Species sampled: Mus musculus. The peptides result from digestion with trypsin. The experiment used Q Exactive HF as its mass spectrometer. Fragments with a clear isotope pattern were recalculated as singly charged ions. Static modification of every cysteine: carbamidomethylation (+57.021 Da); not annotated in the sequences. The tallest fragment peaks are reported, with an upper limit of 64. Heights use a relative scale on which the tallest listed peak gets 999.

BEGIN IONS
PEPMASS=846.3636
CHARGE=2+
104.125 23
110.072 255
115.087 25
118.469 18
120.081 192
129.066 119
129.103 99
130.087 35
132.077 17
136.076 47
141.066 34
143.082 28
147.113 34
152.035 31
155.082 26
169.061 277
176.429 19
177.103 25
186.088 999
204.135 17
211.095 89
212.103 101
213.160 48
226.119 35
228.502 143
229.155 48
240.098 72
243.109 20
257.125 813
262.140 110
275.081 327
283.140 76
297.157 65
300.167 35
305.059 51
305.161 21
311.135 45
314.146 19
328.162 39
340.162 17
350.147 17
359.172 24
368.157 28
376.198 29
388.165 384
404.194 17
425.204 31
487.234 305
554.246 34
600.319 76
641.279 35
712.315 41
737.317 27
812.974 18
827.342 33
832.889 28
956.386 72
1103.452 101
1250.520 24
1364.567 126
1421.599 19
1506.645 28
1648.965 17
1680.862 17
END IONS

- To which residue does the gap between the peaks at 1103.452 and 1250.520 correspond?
  The gap comes to 147.068. The residue that fits is phenylalanine (F), residue mass 147.068.

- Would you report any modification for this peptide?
  No, there is none to report.

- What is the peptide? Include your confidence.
  GQAAGGFFEDASEYDK
Probability: 99%

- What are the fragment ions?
  int AA-CO at 115.087; imm(F) at 120.081; int AG at 129.066; y1-H2O+ at 129.103; y1-NH3+ at 130.087; imm(Y) at 136.076; int AA at 143.082; y1+ at 147.113; b2-NH3+ at 169.061; b2+ at 186.088; b3-NH3+ at 240.098; b3+ at 257.125; y2+ at 262.140; a4+ at 300.167; b4-NH3+ at 311.135; b4+ at 328.162; b5-NH3+ at 368.157; y3+ at 425.204; y4+ at 554.246; y5+ at 641.279; y6+ at 712.315; y7+ at 827.342; y8+ at 956.386; y9+ at 1103.452; y10+ at 1250.520; y12+ at 1364.567; y14+ at 1506.645

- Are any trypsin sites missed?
  Zero.